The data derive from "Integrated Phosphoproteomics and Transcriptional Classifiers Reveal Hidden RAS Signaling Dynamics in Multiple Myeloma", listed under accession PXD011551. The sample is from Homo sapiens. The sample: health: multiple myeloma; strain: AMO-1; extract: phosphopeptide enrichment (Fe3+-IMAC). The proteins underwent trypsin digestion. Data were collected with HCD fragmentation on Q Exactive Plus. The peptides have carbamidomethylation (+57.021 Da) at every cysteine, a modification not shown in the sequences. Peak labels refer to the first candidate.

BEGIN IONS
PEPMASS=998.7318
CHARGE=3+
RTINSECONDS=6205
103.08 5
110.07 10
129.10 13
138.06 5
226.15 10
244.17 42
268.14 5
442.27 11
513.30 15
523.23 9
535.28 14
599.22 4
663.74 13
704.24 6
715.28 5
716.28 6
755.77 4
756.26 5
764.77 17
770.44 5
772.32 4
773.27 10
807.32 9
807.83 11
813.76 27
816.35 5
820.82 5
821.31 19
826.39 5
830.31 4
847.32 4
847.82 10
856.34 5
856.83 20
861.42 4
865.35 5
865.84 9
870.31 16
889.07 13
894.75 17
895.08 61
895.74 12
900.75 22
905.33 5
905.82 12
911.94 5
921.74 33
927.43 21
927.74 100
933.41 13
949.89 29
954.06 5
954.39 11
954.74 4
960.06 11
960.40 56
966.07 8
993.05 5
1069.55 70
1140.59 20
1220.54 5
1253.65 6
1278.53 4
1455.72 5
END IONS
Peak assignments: y2 +PK = 244.17 | y4 +PT = 442.27 | y5 +A = 513.30 | y7 +KE = 770.44 | y10 +PSD = 1069.55 | y10(2+) = 535.28 | y11 +A = 1140.59 | y14 +SDL = 1455.72 | y16(2+) +HE = 861.42 | y17(2+) +T = 911.94 | y1-H2O = 129.10 | y2-H2O = 226.15 | b2-NH3 = 268.14 | prec-H3PO4(3+) = 966.07 | prec-NH3(3+) = 993.05 | imm. H = 110.07
Likeliest peptide: QRGS[Phospho]ET[Phospho]GS[Phospho]ETHESDLAPSDKEAPTPK (30%); or QRGS[Phospho]ETGS[Phospho]ET[Phospho]HESDLAPSDKEAPTPK (15%); or QRGS[Phospho]ET[Phospho]GSET[Phospho]HESDLAPSDKEAPTPK (10%); or QRGSET[Phospho]GS[Phospho]ET[Phospho]HESDLAPSDKEAPTPK (10%)
Measured neutral mass: 2993.174 Da